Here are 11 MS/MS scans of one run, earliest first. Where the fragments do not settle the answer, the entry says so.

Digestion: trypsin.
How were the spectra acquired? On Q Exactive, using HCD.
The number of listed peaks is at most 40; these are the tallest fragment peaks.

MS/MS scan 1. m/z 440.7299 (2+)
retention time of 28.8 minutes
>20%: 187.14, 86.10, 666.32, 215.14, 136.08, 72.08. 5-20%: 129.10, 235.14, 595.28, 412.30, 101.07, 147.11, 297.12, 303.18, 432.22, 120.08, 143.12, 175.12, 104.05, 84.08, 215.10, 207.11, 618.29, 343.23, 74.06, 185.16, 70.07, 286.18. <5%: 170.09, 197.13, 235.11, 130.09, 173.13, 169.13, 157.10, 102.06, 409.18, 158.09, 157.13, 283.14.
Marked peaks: 74.06 a1 | 86.10 L/I immonium | 102.06 E immonium | 136.08 Y immonium | 158.09 y1-NH3 | 175.12 y1 | 187.14 a2 | 197.13 b2-H2O | 207.11 int AY-CO | 215.14 b2 | 235.11 int AY | 286.18 b3 | 303.18 y3 | 432.22 y4 | 595.28 y5 | 666.32 y6
Interpretation: TLAYEAGR
Estimated probability: 0.99
Elemental formula: C38H61N11O13 | Calculated mass: 879.4450 Da | Matched intensity: 62% | Bond coverage: 5 of 7 | Order taken from the database: T1-L2, A6-G7

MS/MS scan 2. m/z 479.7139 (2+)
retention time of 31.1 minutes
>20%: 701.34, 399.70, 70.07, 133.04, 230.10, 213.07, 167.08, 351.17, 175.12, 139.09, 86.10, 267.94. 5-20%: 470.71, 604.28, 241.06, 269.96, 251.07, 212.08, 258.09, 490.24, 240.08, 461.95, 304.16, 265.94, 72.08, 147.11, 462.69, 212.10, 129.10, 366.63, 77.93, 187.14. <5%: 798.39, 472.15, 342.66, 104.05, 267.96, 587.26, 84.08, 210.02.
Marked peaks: 70.07 P immonium | 133.04 a1 | 175.12 y1 | 230.10 a2 | 240.08 b2-H2O | 258.09 b2 | 342.66 y6-NH3 2+ | 351.17 y6 2+ | 399.70 y7 2+ | 470.71 precursor-H2O 2+ | 587.26 y5-NH3 | 604.28 y5 | 701.34 y6 | 798.39 y7
Interpretation: C(+57.02)PPPC(+57.02)TAR
Estimated probability: 0.60

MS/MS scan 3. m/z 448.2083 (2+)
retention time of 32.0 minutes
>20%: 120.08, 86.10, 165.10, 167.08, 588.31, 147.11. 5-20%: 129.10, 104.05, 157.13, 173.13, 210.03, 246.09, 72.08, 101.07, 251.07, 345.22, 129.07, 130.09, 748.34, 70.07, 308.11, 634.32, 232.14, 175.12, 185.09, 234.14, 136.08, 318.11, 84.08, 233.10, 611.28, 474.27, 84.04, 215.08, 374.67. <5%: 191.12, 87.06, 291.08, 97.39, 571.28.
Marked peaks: 84.04 E-H2O immonium | 86.10 L/I immonium | 87.06 N immonium | 120.08 F immonium | 175.12 y1 | 232.14 y2 | 308.11 b2 | 345.22 y3 | 374.67 y6 2+ | 474.27 y4 | 571.28 y5-NH3 | 588.31 y5 | 748.34 y6
Interpretation: FC(+57.02)NELGR
Estimated probability: 0.99
Elemental formula: C37H58N12O12S | Calculated mass: 894.4018 Da | Matched intensity: 45% | Bond coverage: 6 of 6 | Order taken from the database: none

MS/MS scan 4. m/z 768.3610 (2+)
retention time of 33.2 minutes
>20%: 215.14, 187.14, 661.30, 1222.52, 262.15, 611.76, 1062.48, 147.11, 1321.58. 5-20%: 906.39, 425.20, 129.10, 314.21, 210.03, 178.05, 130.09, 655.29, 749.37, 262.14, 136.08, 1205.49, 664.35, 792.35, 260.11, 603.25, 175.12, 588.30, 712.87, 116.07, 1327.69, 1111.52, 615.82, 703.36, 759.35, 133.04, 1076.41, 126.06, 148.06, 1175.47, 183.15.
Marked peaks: 129.10 y1-H2O | 130.09 y1-NH3 | 133.04 C(cam) immonium | 136.08 Y immonium | 147.11 y1 | 187.14 a2 | 215.14 b2 | 260.11 int VC(+57.02) | 262.14 y2 | 314.21 b3 | 425.20 y3 | 603.25 y10-NH3 2+ | 611.76 y10 2+ | 655.29 y5 | 661.30 y11 2+ | 759.35 precursor-H2O 2+ | 792.35 y6 | 906.39 y7 | 1062.48 y9 | 1111.52 b10 | 1205.49 y10-NH3 | 1222.52 y10 | 1321.58 y11
Interpretation: TLVC(+57.02)GVNHTEYDK
Estimated probability: 0.99
Elemental formula: C65H102N18O23S | Calculated mass: 1534.7086 Da | Matched intensity: 77% | Bond coverage: 9 of 12 | Order taken from the database: T1-L2, G5-V6, T9-E10

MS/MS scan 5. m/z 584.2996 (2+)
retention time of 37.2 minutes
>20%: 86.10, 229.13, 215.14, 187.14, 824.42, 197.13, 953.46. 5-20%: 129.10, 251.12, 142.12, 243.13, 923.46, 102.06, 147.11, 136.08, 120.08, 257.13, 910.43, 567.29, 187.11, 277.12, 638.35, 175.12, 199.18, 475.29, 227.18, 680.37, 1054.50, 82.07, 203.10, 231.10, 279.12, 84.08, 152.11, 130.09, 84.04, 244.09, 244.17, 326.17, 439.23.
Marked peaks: 84.04 E-H2O immonium | 84.08 K-NH3 immonium | 86.10 L/I immonium | 102.06 E immonium | 129.10 y1-H2O | 130.09 y1-NH3 | 136.08 Y immonium | 147.11 y1 | 187.14 a2 | 197.13 b2-H2O | 203.10 int TE-CO | 215.14 b2 | 231.10 int TE | 326.17 b3-H2O | 475.29 y4 | 638.35 y5 | 824.42 y7 | 953.46 y8 | 1054.50 y9
Interpretation: LTEGEYTNIK
Estimated probability: 0.99
Elemental formula: C51H82N12O19 | Calculated mass: 1166.5819 Da | Matched intensity: 59% | Bond coverage: 6 of 9 | Order taken from the database: G4-E5, T7-I9

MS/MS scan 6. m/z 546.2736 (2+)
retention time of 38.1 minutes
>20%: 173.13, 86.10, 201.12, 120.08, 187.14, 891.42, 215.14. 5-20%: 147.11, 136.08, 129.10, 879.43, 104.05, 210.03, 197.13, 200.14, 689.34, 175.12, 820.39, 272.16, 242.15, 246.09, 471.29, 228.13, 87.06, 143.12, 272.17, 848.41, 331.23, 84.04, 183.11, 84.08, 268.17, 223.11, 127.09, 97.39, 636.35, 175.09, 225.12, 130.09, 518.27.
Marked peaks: 84.04 E-H2O immonium | 84.08 K-NH3 immonium | 86.10 L/I immonium | 87.06 N immonium | 104.05 M immonium | 129.10 y1-H2O | 130.09 y1-NH3 | 147.11 y1 | 173.13 a2 | 183.11 b2-H2O | 201.12 b2 | 246.09 int MN | 272.16 b3 | 331.23 y3 | 689.34 y6 | 820.39 y7 | 891.42 y8
Interpretation: SIAMNDEAIK
Estimated probability: 0.99
Elemental formula: C45H78N12O17S | Calculated mass: 1090.5329 Da | Matched intensity: 60% | Bond coverage: 5 of 9 | Order taken from the database: S1-I2, N5-E7, A8-I9

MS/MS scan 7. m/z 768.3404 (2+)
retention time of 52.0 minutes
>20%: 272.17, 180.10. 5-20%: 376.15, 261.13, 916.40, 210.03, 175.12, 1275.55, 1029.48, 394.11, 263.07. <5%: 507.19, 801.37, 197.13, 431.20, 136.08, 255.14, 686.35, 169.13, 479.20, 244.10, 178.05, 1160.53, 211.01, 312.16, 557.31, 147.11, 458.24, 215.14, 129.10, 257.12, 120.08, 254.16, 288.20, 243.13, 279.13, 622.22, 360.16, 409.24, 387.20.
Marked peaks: 175.12 y1 | 197.13 b2-CH4SO | 254.16 y2-H2O | 255.14 y2-NH3 | 261.13 b2 | 263.07 int M(+15.99)D | 272.17 y2 | 312.16 b3-CH4SO | 360.16 int DML | 376.15 b3 | 387.20 y3 | 394.11 int M(+15.99)DM | 458.24 y4 | 479.20 a4 | 507.19 b4 | 557.31 y5 | 686.35 y6 | 801.37 y7 | 916.40 y8 | 1029.48 y9 | 1160.53 y10 | 1275.55 y11
Interpretation: IM(+15.99)DMLDDEVADPR
Estimated probability: 0.99
Elemental formula: C62H102N16O25S2 | Calculated mass: 1534.6643 Da | Matched intensity: 76% | Bond coverage: 11 of 12 | Order taken from the database: I1-M2

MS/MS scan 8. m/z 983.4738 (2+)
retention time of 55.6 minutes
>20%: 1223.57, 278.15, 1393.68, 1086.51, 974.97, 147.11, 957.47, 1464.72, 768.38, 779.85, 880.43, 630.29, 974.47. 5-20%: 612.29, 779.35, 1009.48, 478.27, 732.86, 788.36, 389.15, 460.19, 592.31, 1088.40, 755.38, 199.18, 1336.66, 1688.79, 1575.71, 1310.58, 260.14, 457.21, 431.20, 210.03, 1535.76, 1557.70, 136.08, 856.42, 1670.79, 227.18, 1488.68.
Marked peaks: 136.08 Y immonium | 199.18 a2 | 227.18 b2 | 974.47 precursor-H2O 2+ | 974.97 precursor-NH3 2+ | 1086.51 b11-H2O | 1310.58 y11
Interpretation: LIAEAGTGYNNIDLDAC(+57.02)R
Estimated probability: 0.60

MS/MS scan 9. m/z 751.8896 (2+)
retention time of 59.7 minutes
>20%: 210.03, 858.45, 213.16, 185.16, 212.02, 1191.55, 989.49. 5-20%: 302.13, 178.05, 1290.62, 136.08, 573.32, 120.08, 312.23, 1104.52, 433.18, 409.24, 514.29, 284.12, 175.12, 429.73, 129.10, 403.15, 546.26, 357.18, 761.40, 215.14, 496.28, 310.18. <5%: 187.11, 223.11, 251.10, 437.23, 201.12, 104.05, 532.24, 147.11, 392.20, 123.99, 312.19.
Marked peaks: 104.05 M immonium | 175.12 y1 | 185.16 a2 | 187.11 int VS | 213.16 b2 | 284.12 int VSD-H2O | 302.13 int VSD | 312.19 int TPL | 312.23 b3 | 429.73 y8 2+ | 433.18 int VSDM | 496.28 b5-H2O | 514.29 b5 | 573.32 y5 | 761.40 y7 | 858.45 y8 | 989.49 y9 | 1104.52 y10 | 1191.55 y11 | 1290.62 y12
Interpretation: VIVSDMPSTPLGMR
Estimated probability: 0.99
Elemental formula: C64H111N17O20S2 | Calculated mass: 1501.7633 Da | Matched intensity: 62% | Bond coverage: 8 of 13 | Order taken from the database: V1-I2, S8-T9, P10-M13

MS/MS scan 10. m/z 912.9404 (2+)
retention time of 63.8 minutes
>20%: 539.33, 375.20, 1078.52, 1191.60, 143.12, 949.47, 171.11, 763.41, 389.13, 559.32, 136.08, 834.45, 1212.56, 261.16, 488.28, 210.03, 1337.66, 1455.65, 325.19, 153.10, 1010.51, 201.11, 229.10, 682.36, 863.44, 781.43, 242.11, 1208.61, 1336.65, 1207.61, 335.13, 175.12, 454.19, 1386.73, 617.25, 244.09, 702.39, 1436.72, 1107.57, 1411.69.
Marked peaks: 136.08 Y immonium | 143.12 a2 | 153.10 b2-H2O | 171.11 b2 | 244.09 int EN | 261.16 y3 | 335.13 int NGY | 375.20 y4 | 454.19 b5-NH3 | 488.28 y5 | 559.32 y6 | 763.41 y8 | 834.45 y9 | 949.47 y10 | 1078.52 y11 | 1191.60 y12 | 1336.65 y13-H2O | 1337.66 y13-H2O 13C | 1411.69 y14
Interpretation: AVENGYLEDAGFAINGGK
Estimated probability: 0.99
Elemental formula: C80H121N21O28 | Calculated mass: 1823.8690 Da | Matched intensity: 56% | Bond coverage: 11 of 17 | Order taken from the database: A1-V2, E3-N4, G5-Y6, G11-F12, G16-K18

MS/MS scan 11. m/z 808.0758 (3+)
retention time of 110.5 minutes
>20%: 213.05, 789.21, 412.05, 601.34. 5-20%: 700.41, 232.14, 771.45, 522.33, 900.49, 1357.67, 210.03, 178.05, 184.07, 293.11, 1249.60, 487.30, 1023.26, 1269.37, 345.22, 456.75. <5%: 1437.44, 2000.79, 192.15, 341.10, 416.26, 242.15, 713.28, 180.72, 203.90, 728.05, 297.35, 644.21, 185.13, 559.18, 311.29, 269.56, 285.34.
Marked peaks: 185.13 b2 | 232.14 y2 | 242.15 b3 | 345.22 y3 | 416.26 y4 | 487.30 y5 | 601.34 y6 | 700.41 y7 | 771.45 y8 | 900.49 y9
Interpretation: AIGSVDSKGVTSAADYEAVNAALGR
Estimated probability: 0.90
Elemental formula: C102H168N30O38 | Calculated mass: 2421.2136 Da | Matched intensity: 26% | Bond coverage: 10 of 24 | Order taken from the database: A1-I2, S4-Y16, G24-R25